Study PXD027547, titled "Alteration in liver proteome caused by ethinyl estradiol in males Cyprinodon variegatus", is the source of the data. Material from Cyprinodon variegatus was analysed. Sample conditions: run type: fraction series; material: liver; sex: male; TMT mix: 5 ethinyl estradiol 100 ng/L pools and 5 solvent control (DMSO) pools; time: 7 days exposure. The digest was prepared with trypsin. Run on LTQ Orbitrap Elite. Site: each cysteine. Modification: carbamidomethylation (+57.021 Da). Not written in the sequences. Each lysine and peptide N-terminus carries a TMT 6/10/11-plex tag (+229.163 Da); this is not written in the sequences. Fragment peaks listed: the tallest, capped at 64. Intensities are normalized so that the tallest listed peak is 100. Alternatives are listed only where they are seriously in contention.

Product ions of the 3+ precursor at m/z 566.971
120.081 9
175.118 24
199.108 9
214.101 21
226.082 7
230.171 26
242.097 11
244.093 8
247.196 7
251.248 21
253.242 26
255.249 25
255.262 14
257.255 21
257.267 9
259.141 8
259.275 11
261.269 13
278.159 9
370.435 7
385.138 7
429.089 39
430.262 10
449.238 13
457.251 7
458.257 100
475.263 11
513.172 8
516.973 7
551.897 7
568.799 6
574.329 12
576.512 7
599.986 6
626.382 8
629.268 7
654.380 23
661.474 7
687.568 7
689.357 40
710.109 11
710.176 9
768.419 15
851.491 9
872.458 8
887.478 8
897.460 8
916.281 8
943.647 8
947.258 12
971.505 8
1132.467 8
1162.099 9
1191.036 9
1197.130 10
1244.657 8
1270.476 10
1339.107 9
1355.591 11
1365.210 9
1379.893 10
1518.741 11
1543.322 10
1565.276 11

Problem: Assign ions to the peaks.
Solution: y1 (175.12) | y5 (475.26) | y6 (574.33) | y7 (689.36) | b4 (458.26) | b6 (654.38) | b7 (768.42) | b8 (897.46) | y2-17 (259.14) | y5-18 (457.25) | a4 (430.26) | a6 (626.38) | cleaved tag (230.17)

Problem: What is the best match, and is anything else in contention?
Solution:
#1 GGGGPVNEIDVAGATR 99%

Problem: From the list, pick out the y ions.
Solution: y1, y5, y6 and y7.

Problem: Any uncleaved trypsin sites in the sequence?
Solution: There are none.

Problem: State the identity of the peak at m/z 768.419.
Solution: The ion observed at m/z 768.419 is b7. It represents the first 7 residues (GGGGPVN), charge 1+.

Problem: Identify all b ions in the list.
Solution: b4, b6, b7 and b8.